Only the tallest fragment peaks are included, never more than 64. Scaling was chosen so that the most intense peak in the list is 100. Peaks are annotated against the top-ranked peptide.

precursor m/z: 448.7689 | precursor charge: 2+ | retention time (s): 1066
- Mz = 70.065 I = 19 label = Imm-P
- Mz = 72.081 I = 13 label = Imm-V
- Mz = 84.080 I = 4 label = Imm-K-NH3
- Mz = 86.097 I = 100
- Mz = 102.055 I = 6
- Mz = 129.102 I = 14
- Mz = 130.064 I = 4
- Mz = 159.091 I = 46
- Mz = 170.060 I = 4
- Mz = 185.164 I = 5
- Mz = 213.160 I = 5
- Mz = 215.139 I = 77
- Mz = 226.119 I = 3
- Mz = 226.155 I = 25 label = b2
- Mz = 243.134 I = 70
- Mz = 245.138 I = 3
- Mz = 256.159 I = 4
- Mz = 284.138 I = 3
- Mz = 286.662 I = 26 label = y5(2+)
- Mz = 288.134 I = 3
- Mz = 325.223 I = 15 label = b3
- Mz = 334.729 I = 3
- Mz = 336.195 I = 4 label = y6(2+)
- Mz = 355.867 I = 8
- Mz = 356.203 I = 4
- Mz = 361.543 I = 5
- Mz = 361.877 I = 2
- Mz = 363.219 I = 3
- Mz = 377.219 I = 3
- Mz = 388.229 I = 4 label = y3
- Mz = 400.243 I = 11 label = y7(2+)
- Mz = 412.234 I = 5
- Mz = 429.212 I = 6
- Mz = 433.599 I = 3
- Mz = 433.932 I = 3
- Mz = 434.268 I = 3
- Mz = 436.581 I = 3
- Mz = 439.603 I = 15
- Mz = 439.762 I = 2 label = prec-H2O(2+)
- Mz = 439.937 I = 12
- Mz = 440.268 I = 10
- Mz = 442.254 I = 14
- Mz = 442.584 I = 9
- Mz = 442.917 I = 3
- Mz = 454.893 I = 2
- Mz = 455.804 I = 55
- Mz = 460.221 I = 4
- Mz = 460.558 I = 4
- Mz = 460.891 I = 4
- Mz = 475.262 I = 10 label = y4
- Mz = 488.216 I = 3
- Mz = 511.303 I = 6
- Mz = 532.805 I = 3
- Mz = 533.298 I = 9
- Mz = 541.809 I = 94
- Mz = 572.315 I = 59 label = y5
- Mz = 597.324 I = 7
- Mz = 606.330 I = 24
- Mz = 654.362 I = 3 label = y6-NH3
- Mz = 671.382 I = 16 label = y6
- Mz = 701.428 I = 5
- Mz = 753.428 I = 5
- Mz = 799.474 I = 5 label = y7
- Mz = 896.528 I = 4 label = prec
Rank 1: PKVPSNVR - 0.98
Modified residues: none | Calculated mass: 895.5240 Da | Matched intensity: 24% | Backbone bonds with an ion: 5 of 7 | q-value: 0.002 | Termini: one end was not made by the enzyme | Residues whose order the peaks leave open: N6-R8

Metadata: Proteolytic enzyme: trypsin. Spectra were acquired by CID fragmentation.